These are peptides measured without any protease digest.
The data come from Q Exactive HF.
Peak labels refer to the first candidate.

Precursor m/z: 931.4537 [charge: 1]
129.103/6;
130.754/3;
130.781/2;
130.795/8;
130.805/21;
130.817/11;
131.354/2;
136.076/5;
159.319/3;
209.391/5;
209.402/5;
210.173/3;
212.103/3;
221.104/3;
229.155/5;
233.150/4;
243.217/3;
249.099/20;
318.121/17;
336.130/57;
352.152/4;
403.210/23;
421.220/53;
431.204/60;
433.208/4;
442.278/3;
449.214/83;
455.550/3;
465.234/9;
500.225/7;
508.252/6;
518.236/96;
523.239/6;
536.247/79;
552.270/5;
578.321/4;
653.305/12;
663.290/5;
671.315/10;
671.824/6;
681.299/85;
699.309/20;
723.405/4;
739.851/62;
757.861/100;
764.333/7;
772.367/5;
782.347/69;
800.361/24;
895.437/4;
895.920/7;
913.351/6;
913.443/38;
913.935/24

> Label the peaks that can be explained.
233.150	y2 +TL
249.099	b2 +[Gln->pyro-Glu]-QH
336.130	b3 +S
449.214	b4 +I
536.247	b5 +S
699.309	b6 +Y
800.361	b7 +T
465.234	y4-H2O
578.321	y5-H2O
431.204	b4-H2O
518.236	b5-H2O
681.299	b6-H2O
782.347	b7-H2O
221.104	a2
421.220	a4
508.252	a5
671.315	a6
772.367	a7
913.443	p-H2O
352.152	int. SYT
136.076	imm. Y

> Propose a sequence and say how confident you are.
[Gln->pyro-Glu]-QHSISYTL
Match probability: 99%

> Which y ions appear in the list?
y2.

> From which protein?
E3 ubiquitin-protein ligase pellino homolog 1 (PELI1, Q96FA3), residues 74 to 81 (other genes whose proteins hold it: 2).

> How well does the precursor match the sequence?
m/z (calc) = 931.4520; error = +1.9 ppm.

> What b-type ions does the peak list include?
b2, b3, b4, b5, b6 and b7.